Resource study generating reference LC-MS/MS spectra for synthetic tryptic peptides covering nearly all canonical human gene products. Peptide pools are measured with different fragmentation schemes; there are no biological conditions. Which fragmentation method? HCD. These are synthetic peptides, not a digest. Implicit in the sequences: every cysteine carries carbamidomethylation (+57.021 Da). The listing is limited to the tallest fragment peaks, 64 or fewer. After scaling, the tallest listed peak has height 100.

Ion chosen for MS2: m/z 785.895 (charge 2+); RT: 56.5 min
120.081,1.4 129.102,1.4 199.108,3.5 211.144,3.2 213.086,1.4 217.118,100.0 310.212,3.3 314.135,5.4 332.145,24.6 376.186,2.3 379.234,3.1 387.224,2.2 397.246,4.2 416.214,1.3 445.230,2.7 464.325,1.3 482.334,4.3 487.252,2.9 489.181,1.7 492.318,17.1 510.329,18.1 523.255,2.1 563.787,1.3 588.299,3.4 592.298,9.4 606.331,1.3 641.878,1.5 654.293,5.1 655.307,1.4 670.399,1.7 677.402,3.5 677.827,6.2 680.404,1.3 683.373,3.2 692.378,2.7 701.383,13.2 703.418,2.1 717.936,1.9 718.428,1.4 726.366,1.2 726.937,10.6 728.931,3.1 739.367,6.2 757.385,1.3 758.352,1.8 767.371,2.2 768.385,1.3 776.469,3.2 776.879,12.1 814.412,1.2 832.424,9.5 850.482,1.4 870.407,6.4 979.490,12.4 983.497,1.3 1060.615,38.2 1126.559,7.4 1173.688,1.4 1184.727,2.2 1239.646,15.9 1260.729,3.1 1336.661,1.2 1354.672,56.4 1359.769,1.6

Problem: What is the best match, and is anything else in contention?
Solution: AKSEATIMFFLDPT [0.99]

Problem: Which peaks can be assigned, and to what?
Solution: 120.081 imm. F; 199.108 y2-H2O+; 213.086 internal DP; 217.118 y2+; 314.135 y3-H2O+; 332.145 y3+; 376.186 internal FLD; 416.214 b4+; 445.230 y4+; 487.252 b5+; 523.255 internal FFLD; 563.787 b10++; 588.299 b6+; 592.298 y5+; 683.373 b7-H2O+; 701.383 b7+; 726.366 b13++; 739.367 y6+; 814.412 b8-H2O+; 832.424 b8+; 870.407 y7+; 979.490 b9+; 983.497 y8+; 1126.559 b10+; 1239.646 b11+; 1336.661 b12-H2O+; 1354.672 b12+

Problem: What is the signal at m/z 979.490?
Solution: The ion b9+ gives the peak at m/z 979.490; it corresponds to the first 9 residues (AKSEATIMF), charge 1+.

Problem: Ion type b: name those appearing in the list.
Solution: b4, b5, b6, b7, b8, b9, b10, b11, b12 and b13.